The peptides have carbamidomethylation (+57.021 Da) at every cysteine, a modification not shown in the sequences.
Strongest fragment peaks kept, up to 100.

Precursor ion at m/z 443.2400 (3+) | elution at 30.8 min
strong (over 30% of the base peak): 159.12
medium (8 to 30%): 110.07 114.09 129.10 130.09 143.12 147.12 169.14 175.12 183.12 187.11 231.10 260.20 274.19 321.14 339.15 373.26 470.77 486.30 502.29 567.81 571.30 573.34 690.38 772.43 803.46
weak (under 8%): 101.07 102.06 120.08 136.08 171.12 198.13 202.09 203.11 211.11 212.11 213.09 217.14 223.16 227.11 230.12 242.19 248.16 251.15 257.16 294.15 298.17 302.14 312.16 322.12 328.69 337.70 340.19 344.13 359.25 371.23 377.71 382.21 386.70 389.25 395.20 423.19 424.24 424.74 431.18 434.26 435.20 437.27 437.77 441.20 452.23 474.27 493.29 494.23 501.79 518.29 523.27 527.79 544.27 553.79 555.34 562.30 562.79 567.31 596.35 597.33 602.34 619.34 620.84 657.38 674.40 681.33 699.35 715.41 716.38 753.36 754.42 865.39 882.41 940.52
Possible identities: {"SVSNHIATEEIK": "99%"}
PTMs: none; Chemical formula: C56H94N16O21; Calculated monoisotopic mass: 1326.6779 Da; Mass error: +15.2 ppm; Intensity explained: 49%; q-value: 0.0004; Stretches of unproven order: none
Ions assigned: 102.06 imm. E; 110.07 imm. H; 129.10 y1-18; 130.09 y1-17; 147.12 y1; 159.12 a2; 187.11 b2; 242.19 y2-18; 260.20 y2; 302.14 internal-ATE; 321.14 internal-SNH-18; 339.15 internal-SNH; 371.23 y3-18; 389.25 y3; 431.18 internal-ATEE; 452.23 internal-SNHI; 470.77 y8(2+); 518.29 y4; 527.79 y9(2+); 562.30 y10-18(2+); 562.79 y10-17(2+); 571.30 y10(2+); 619.34 y5; 620.84 y11(2+); 690.38 y6; 803.46 y7; 940.52 y8

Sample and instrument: The sample: material: bacterial cells; medium: meat simulation medium; time: exponential growth phase. The peptides result from digestion with trypsin. Spectra were recorded on Q Exactive HF-X using HCD fragmentation.